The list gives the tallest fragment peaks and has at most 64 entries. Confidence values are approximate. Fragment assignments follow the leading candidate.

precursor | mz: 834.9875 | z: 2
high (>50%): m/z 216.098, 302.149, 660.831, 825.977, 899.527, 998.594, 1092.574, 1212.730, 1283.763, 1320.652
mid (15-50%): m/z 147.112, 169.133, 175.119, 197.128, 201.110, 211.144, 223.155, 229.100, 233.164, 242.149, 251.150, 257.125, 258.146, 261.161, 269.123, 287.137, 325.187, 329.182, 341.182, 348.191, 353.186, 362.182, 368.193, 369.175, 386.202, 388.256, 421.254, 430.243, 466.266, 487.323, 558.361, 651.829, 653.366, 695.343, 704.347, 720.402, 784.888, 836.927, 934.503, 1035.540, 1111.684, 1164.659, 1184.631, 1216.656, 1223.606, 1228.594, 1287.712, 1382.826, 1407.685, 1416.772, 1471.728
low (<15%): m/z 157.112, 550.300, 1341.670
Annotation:
147.112  y1
388.256  y3
487.323  y4
558.361  y5
899.527  y8
998.594  y9
1111.684  y10
1212.730  y11
1283.763  y12
1382.826  y13
216.098  b2
287.137  b3
386.202  b4
258.146  y2-NH3
269.123  b3-H2O
368.193  b4-H2O
369.175  b4-NH3
653.366  b7-H2O
825.977  prec-H2O(2+)
242.149  int. LQ
329.182  int. SAVA
Hits:
  QSAVATLVNQVAVLQK: very strong, 99%
PTMs: none; Elemental formula: C73H129N21O23; Precursor error: +2.1 ppm; Share of listed intensity explained: 41%; Bond coverage: 11 of 15; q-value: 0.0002; Neutral mass: 1667.960 Da; Stretches of unproven order: Q1-S2, N9-V11, L14-Q15

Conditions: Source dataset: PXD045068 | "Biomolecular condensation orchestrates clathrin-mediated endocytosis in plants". The biological material was derived from Arabidopsis thaliana. Sample conditions: strain: PSB-D; material: cell suspension culture. The protein sample was treated with trypsin for digestion. The mass spectrometer used for acquisition was Q Exactive.